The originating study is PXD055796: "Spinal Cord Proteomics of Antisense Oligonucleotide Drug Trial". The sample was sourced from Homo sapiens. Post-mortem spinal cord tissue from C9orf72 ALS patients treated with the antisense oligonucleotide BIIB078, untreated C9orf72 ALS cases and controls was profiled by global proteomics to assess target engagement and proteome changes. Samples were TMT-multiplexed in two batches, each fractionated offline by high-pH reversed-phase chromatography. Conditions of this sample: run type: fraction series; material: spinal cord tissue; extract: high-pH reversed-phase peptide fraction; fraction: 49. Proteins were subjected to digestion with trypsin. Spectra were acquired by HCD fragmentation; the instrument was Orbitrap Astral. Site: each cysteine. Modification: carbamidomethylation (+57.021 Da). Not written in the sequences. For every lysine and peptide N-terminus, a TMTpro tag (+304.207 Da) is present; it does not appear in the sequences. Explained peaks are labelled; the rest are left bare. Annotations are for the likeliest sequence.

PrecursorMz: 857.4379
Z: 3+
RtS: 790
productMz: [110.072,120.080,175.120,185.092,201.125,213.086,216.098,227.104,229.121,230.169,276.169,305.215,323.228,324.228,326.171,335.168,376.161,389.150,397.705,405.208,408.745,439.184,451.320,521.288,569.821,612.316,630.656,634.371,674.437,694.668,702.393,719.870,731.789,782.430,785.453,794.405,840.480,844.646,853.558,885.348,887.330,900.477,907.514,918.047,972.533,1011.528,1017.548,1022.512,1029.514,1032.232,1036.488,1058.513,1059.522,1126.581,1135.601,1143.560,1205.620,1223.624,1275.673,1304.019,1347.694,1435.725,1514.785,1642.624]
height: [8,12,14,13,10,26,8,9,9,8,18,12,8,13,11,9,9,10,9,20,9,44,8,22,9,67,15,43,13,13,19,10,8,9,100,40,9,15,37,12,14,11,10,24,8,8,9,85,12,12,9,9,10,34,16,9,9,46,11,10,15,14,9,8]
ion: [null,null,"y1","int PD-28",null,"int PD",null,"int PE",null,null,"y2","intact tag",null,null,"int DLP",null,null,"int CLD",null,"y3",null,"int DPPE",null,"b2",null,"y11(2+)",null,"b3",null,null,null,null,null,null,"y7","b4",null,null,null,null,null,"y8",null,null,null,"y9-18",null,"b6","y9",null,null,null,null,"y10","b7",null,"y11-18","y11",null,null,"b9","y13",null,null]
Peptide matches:
#1 SELCLDLPDPPEDPVALETR (very strong)
Chemical formula: C105[13C]7H181N25[15N]2O39S
Explained intensity: 61%
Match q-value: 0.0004
Protein: KN motif and ankyrin repeat domain-containing protein 2 (KANK2, Q63ZY3)
Position in protein: 246-265
Protein's organism: Homo sapiens